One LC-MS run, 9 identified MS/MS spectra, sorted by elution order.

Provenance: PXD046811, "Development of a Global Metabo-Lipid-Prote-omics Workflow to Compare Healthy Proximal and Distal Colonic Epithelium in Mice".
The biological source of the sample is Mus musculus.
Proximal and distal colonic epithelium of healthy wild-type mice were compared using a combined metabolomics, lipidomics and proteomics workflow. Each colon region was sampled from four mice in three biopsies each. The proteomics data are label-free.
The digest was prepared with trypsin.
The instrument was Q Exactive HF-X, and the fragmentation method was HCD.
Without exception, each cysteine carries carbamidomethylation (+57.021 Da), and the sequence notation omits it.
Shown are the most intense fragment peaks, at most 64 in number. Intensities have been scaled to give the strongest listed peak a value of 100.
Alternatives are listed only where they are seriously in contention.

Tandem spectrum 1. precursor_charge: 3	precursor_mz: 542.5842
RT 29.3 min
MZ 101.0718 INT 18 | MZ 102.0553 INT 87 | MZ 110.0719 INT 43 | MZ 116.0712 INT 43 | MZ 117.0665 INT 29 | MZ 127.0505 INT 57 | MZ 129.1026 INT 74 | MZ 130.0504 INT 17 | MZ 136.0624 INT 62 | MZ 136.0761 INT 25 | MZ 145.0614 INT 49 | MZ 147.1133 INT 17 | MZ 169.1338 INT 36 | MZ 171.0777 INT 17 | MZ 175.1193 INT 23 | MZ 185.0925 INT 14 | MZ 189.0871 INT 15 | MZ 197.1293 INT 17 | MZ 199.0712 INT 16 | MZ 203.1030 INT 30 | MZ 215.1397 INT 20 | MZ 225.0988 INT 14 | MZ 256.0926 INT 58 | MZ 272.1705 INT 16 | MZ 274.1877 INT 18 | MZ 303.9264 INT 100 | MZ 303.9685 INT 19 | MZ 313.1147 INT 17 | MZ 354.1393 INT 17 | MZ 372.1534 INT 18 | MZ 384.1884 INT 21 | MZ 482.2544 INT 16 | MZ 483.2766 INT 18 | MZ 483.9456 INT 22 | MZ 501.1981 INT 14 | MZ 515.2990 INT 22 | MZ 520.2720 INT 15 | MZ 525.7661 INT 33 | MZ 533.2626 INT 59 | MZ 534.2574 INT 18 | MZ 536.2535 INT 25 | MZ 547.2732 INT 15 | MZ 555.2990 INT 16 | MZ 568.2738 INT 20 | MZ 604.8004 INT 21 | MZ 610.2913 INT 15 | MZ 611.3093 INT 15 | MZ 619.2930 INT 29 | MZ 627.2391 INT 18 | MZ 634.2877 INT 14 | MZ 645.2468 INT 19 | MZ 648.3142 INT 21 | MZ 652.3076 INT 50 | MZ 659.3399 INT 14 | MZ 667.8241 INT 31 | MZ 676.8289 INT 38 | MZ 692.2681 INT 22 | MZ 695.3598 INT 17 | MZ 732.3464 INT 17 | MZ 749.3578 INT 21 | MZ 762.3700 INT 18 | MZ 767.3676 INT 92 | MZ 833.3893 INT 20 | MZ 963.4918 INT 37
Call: GSEGSGTSPVPDKSHSP - secure
Calculated monoisotopic mass: 1624.7329 Da
Explained peaks: 116.0712 y1, 203.1030 y2, 767.3676 y7, 384.1884 y7²⁺, 963.4918 y9, 482.2544 y9²⁺, 525.7661 y10²⁺, 604.8004 y12²⁺, 648.3142 y13²⁺, 676.8289 y14²⁺, 145.0614 b2, 185.0925 y2-H2O, 652.3076 y6-H2O, 749.3578 y7-H2O, 667.8241 y14-H2O²⁺, 732.3464 y15-H2O²⁺, 127.0505 b2-H2O, 256.0926 b3-H2O, 313.1147 b4-H2O, 645.2468 b8-H2O, 117.0665 a2, 169.1338 internal PV-CO, 171.0777 internal TS-H2O, 189.0871 internal TS, 197.1293 internal PV, 225.0988 internal SH, 102.0553 imm(E), 110.0719 imm(H)

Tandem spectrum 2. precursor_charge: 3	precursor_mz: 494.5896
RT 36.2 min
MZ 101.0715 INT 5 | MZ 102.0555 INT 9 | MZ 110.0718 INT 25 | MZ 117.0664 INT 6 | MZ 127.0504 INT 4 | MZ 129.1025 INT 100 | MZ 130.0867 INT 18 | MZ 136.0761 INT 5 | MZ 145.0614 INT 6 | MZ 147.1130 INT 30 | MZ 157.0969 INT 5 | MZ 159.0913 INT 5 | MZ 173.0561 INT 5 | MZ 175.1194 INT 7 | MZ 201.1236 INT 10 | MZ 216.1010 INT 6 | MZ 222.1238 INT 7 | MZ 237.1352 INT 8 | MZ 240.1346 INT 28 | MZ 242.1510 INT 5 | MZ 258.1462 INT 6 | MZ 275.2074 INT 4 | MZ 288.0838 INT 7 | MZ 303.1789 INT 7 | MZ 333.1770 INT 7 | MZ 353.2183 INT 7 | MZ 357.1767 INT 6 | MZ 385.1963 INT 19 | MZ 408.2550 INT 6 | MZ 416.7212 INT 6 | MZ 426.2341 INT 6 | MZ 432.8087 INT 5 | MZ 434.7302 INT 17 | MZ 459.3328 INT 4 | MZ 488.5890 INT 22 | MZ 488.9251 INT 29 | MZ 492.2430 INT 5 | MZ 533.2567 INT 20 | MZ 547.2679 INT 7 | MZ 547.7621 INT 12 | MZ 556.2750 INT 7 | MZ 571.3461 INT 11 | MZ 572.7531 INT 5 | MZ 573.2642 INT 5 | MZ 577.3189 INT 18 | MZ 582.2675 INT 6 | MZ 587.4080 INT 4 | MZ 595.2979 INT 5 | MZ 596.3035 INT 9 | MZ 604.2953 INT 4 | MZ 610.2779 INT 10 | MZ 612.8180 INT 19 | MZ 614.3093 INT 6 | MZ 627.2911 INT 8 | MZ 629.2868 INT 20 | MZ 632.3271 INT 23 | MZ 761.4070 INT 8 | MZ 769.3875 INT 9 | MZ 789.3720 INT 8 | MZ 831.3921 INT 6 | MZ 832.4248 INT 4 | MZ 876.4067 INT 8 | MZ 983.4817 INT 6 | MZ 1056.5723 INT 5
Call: EKLQDVHVAEGEK - probable
Calculated monoisotopic mass: 1480.7522 Da
Explained peaks: 147.1130 y1, 333.1770 y3, 533.2567 y5, 632.3271 y6, 769.3875 y7, 385.1963 y7²⁺, 434.7302 y8²⁺, 983.4817 y9, 492.2430 y9²⁺, 556.2750 y10²⁺, 612.8180 y11²⁺, 258.1462 b2, 614.3093 b5, 129.1025 y1-H2O, 130.0867 y1-NH3, 547.2679 y10-H2O²⁺, 547.7621 y10-NH3²⁺, 604.2953 y11-NH3²⁺, 240.1346 b2-H2O, 353.2183 b3-H2O, 596.3035 b5-H2O, 832.4248 b7-H2O, 416.7212 b7-H2O²⁺, 595.2979 b11-NH3²⁺, 102.0555 a1, 488.5890 parent-H2O³⁺, 237.1352 internal VH, 242.1510 internal LQ, 357.1767 internal LQD, 101.0715 imm(Q), 110.0718 imm(H), 488.9251 parent-H2O³⁺+i

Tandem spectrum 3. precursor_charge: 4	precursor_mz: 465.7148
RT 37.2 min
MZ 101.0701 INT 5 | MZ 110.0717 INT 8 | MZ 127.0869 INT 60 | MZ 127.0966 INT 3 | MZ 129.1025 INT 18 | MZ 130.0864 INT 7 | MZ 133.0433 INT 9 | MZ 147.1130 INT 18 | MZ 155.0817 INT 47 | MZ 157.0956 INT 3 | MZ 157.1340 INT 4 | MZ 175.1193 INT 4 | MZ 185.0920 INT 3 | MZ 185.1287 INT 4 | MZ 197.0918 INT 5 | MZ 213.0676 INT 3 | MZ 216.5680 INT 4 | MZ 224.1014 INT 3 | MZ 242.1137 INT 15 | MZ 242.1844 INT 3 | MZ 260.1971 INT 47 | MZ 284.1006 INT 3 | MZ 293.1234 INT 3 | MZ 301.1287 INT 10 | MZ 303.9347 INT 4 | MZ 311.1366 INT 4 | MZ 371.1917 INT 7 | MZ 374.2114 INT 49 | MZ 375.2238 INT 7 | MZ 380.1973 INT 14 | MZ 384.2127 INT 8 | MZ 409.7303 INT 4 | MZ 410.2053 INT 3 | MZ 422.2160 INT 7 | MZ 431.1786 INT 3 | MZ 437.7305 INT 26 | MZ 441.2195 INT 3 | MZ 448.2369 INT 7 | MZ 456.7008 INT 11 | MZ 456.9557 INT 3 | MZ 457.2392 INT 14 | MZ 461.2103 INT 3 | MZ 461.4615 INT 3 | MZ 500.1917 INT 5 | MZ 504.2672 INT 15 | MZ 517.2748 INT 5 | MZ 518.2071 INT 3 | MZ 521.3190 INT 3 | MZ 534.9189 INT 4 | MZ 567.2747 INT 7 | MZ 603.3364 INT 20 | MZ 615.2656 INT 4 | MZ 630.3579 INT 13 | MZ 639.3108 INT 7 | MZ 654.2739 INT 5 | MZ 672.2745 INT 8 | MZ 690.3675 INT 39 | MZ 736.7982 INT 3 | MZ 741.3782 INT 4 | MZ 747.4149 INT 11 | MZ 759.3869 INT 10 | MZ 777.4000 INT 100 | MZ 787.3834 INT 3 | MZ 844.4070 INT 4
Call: CPSTHSEELRDCIQK - probable
Calculated monoisotopic mass: 1858.8302 Da
Explained peaks: 147.1130 y1, 410.2053 y6²⁺, 639.3108 y10²⁺, 534.9189 y13³⁺, 567.2747 y14³⁺, 736.7982 b12²⁺, 129.1025 y1-H2O, 130.0864 y1-NH3, 133.0433 a1, 461.2103 parent-H2O⁴⁺, 461.4615 parent-NH3⁴⁺, 101.0701 imm(Q), 110.0717 imm(H)
Looks chimeric with: GPSSVEDIK [z=2] - 155.0817 b2, 242.1137 b3, 260.1971 y2, 375.2238 y3, 504.2672 y4, 603.3364 y5, 690.3675 y6, 777.4000 y7

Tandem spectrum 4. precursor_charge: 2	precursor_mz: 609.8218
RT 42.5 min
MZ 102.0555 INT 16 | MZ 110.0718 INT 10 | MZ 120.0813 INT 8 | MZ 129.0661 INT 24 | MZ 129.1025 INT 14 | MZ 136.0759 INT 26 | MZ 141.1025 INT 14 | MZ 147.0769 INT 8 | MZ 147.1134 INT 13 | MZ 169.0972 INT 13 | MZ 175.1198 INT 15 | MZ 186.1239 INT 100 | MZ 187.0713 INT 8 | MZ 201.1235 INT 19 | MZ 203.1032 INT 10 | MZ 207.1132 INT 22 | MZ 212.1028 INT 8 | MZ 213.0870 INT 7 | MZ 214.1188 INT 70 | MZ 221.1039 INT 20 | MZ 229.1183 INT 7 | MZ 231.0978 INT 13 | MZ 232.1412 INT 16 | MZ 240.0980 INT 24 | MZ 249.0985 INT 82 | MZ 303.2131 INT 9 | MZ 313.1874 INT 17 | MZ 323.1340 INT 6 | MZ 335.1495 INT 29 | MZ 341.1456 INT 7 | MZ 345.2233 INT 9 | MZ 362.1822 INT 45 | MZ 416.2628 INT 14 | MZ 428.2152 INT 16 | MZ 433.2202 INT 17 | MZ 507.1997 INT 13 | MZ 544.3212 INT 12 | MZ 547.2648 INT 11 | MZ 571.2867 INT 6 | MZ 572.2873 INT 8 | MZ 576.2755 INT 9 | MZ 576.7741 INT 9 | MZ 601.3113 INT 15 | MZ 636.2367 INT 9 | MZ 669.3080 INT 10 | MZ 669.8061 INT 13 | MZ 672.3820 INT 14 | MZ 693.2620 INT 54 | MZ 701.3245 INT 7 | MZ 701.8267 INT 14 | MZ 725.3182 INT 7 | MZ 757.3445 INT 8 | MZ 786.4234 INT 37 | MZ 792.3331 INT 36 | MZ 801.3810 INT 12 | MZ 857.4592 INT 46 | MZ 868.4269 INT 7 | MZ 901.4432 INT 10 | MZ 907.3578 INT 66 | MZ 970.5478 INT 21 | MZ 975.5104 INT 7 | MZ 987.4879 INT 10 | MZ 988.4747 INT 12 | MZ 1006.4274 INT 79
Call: [-17.0265]-QHLANQQALGR - secure
Calculated monoisotopic mass: 1217.6265 Da
Explained peaks: 175.1198 y1, 232.1412 y2, 345.2233 y3, 416.2628 y4, 544.3212 y5, 672.3820 y6, 786.4234 y7, 857.4592 y8, 970.5478 y9, 249.0985 b2, 362.1822 b3, 433.2202 b4, 547.2648 b5, 221.1039 a2, 601.3113 parent-NH3²⁺, 110.0718 imm(H)
Looks chimeric with: NVVDVGEGDCR [z=2] - 214.1188 b2, 313.1874 b3, 335.1495 y2, 428.2152 b4, 507.1997 y4, 693.2620 y6, 792.3331 y7, 907.3578 y8, 1006.4274 y9

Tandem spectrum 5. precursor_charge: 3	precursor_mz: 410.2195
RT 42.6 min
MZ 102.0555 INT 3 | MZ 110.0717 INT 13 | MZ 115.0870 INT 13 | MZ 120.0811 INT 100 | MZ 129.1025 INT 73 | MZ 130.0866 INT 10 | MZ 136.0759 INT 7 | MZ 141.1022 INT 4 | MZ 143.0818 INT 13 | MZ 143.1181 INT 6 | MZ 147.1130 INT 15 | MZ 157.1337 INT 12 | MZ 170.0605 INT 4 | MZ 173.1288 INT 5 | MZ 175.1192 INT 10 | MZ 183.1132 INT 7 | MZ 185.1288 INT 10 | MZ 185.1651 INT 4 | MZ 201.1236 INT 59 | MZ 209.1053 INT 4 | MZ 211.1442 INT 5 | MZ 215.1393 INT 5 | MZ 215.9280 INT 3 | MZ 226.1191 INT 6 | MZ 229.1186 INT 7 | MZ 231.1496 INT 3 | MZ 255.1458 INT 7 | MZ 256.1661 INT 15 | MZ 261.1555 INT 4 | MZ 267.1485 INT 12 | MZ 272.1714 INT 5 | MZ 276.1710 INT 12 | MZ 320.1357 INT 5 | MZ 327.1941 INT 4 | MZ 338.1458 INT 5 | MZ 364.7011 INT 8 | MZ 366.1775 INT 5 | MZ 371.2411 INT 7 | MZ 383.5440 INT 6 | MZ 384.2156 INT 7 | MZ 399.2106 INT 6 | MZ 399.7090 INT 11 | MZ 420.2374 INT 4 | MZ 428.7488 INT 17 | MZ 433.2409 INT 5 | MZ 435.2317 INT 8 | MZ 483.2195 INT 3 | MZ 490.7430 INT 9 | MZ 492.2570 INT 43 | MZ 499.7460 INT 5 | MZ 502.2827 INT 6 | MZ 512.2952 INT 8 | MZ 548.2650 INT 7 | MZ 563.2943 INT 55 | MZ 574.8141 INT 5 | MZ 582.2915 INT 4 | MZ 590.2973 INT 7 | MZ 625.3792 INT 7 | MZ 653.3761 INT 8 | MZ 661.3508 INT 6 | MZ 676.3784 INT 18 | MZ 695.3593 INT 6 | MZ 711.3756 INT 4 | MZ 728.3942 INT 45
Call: TVYPDPRGAPR - probable
Calculated monoisotopic mass: 1227.6360 Da
Explained peaks: 175.1192 y1, 272.1714 y2, 653.3761 y6, 327.1941 y6²⁺, 433.2409 y8²⁺, 201.1236 b2, 255.1458 y2-NH3, 183.1132 b2-H2O, 173.1288 a2, 136.0759 imm(Y)
Looks chimeric with: AALAGYPR [z=2] - 143.0818 b2, 256.1661 b3, 435.2317 y3, 492.2570 y4, 563.2943 y5, 676.3784 y6

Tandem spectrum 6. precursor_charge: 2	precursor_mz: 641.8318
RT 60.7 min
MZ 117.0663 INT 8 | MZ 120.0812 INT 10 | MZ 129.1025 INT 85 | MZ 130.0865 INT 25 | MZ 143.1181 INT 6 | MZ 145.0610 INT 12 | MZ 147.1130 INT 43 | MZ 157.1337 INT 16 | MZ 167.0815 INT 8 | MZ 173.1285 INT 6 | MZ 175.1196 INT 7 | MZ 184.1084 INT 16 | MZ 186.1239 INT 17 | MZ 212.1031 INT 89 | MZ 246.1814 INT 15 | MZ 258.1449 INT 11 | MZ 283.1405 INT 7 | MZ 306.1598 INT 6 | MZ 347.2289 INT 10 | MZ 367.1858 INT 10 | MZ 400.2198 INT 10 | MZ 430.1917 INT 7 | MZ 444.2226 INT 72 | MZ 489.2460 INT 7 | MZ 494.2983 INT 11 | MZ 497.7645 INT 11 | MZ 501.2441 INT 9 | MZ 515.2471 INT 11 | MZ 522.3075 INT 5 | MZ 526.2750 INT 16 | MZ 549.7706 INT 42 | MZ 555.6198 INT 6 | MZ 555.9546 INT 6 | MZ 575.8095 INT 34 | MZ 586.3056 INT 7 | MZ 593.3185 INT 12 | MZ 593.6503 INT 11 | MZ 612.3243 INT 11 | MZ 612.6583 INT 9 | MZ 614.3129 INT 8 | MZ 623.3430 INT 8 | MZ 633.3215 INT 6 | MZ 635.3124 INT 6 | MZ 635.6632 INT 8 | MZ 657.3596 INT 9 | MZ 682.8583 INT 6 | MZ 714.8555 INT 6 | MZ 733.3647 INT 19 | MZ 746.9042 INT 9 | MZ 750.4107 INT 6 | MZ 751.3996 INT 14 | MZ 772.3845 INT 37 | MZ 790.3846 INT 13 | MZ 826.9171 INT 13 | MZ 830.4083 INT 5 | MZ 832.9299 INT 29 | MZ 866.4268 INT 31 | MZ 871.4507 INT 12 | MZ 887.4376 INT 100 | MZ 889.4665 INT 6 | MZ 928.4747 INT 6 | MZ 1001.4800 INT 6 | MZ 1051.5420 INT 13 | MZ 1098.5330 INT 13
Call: AIPNPGPFANER - secure
Calculated monoisotopic mass: 1281.6466 Da
Explained peaks: 175.1196 y1, 489.2460 y4, 733.3647 y6, 367.1858 y6²⁺, 790.3846 y7, 887.4376 y8, 444.2226 y8²⁺, 1001.4800 y9, 501.2441 y9²⁺, 1098.5330 y10, 549.7706 y10²⁺, 157.1337 a2, 633.3215 parent-NH3²⁺, 120.0812 imm(F)

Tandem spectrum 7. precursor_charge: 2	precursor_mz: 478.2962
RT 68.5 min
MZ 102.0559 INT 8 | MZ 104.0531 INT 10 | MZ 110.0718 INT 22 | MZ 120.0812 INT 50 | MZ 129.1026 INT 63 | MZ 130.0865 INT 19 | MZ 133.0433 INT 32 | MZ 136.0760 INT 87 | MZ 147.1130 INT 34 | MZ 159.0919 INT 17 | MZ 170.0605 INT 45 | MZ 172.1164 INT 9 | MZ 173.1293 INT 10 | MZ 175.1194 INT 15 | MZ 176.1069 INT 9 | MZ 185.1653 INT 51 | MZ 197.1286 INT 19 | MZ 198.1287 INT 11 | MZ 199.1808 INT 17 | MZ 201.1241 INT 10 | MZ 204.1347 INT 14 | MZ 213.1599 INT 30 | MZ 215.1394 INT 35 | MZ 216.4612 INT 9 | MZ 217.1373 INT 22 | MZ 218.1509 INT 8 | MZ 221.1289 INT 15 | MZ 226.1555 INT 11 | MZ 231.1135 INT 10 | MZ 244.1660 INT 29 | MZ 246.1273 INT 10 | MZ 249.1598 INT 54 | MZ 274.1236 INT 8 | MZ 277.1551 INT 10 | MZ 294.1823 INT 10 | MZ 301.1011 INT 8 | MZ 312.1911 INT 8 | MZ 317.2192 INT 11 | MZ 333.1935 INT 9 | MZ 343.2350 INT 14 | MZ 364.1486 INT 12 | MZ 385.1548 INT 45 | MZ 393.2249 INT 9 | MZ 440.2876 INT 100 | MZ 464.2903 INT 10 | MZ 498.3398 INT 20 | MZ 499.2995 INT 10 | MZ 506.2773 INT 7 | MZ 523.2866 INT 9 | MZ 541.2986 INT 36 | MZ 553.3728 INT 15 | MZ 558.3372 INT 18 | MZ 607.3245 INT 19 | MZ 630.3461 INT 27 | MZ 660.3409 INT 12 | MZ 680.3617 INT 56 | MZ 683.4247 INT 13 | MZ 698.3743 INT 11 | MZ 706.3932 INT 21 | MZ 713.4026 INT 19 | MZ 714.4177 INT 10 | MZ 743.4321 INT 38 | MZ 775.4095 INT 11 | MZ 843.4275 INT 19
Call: VLISGLEPK - secure
Calculated monoisotopic mass: 954.5750 Da
Explained peaks: 147.1130 y1, 244.1660 y2, 630.3461 y6, 743.4321 y7, 213.1599 b2, 129.1026 y1-H2O, 130.0865 y1-NH3, 226.1555 y2-H2O, 185.1653 a2, 102.0559 imm(E)
Looks chimeric with: ELCLPPVK [z=2] - 343.2350 y3, 440.2876 y4, 553.3728 y5, 713.4026 y6

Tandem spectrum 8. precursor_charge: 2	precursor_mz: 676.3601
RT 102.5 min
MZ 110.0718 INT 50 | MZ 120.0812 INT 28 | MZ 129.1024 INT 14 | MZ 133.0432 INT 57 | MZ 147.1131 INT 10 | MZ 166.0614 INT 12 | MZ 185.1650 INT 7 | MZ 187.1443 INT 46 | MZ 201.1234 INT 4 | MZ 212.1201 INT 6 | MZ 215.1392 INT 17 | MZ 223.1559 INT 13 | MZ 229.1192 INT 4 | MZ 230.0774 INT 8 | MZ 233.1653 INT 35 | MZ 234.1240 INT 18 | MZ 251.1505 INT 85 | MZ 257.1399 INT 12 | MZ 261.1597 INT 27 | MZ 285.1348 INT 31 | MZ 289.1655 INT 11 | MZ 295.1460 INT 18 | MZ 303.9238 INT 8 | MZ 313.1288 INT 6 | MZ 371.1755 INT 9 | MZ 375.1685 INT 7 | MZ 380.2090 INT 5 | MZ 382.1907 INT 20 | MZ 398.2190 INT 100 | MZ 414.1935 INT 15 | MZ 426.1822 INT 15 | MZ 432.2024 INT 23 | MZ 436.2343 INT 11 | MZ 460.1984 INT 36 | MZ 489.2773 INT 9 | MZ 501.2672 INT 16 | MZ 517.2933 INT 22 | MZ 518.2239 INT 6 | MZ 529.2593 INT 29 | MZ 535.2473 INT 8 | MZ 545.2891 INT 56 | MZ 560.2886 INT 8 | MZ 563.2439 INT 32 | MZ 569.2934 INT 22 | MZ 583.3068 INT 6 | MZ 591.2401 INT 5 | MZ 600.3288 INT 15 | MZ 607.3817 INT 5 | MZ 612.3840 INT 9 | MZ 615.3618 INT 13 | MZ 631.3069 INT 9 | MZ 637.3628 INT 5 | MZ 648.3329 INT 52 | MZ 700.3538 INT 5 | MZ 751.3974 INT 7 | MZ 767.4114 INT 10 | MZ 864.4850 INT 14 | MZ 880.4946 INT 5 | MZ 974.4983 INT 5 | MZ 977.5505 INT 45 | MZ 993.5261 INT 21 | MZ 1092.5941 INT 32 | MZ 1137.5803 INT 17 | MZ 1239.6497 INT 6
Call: TLCPLCFSILK - secure
Calculated monoisotopic mass: 1350.7040 Da
Explained peaks: 147.1131 y1, 607.3817 y5, 767.4114 y6, 880.4946 y7, 977.5505 y8, 489.2773 y8²⁺, 1137.5803 y9, 569.2934 y9²⁺, 215.1392 b2, 375.1685 b3, 129.1024 y1-H2O, 560.2886 y9-H2O²⁺, 187.1443 a2, 120.0812 imm(F), 133.0432 imm(C(cam))

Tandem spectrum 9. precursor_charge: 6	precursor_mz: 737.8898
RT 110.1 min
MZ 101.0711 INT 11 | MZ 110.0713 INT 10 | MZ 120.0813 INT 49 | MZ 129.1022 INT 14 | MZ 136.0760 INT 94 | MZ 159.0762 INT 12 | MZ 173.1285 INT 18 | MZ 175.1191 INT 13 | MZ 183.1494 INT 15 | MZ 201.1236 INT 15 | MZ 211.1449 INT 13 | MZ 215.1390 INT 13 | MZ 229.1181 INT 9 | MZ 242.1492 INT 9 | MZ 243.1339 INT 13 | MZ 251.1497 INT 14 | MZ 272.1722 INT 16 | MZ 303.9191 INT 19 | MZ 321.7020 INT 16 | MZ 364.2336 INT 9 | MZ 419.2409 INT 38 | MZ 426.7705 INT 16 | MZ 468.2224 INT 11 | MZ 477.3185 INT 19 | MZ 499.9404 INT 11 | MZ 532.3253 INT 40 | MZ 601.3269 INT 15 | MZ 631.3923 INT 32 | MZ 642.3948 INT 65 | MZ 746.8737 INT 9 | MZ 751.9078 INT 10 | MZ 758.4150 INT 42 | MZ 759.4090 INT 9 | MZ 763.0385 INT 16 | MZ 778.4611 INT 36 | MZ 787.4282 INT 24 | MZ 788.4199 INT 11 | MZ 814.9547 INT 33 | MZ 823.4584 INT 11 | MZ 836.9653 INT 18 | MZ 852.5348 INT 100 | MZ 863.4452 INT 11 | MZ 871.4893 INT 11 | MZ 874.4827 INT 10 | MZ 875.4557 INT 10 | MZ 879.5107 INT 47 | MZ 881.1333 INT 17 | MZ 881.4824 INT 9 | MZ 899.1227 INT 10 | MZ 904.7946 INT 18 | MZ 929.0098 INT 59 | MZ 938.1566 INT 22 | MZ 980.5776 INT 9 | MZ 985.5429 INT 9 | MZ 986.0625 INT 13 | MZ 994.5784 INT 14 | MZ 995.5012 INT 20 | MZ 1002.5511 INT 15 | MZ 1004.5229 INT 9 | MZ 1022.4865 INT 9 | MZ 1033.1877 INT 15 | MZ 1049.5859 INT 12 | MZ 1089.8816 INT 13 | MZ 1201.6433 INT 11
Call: ASHTAPQVLFSHREPPLELKDTDAAVGDNIGYITFVLFPR - probable
Calculated monoisotopic mass: 4421.2808 Da
Explained peaks: 175.1191 y1, 272.1722 y2, 419.2409 y3, 532.3253 y4, 631.3923 y5, 778.4611 y6, 879.5107 y7, 159.0762 b2, 468.2224 b5, 904.7946 b25³⁺, 1033.1877 b29³⁺, 1089.8816 b31³⁺, 242.1492 internal AAV, 101.0711 imm(Q), 110.0713 imm(H), 120.0813 imm(F), 136.0760 imm(Y)